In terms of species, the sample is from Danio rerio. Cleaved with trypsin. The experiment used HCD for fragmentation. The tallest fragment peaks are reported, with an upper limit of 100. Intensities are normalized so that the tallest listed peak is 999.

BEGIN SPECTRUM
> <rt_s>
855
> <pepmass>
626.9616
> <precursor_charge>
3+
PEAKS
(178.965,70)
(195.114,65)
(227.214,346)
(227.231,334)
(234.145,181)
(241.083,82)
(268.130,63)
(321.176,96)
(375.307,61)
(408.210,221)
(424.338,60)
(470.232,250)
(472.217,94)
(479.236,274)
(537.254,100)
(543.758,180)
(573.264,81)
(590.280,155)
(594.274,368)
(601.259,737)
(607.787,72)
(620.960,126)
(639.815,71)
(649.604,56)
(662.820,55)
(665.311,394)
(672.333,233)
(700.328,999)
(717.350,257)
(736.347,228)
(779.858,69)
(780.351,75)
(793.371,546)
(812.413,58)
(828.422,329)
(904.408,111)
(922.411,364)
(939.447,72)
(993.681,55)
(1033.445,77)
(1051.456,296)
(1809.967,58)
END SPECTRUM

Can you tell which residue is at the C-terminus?
Lysine, written K.

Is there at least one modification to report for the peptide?
No reportable modification.

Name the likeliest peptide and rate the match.
ARDEEVKEEGAAGESSSK (high, 99%)

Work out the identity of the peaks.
[(234.145, "y2"), (321.176, "y3"), (408.210, "y4"), (470.232, "b8-H2O++"), (472.217, "b4"), (479.236, "b8++"), (537.254, "y5"), (543.758, "b9++"), (573.264, "a5"), (590.280, "y12++"), (594.274, "y6"), (601.259, "b5"), (607.787, "b11++"), (620.960, "parent-H2O+++"), (639.815, "y13++"), (665.311, "y7"), (672.333, "a6"), (700.328, "b6"), (736.347, "y8"), (779.858, "b15++"), (793.371, "y9"), (828.422, "b7"), (922.411, "y10"), (939.447, "b8-H2O"), (1033.445, "y11-H2O"), (1051.456, "y11")]

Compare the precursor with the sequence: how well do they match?
Since the calculated m/z is 626.9607, the error works out to +1.4 ppm.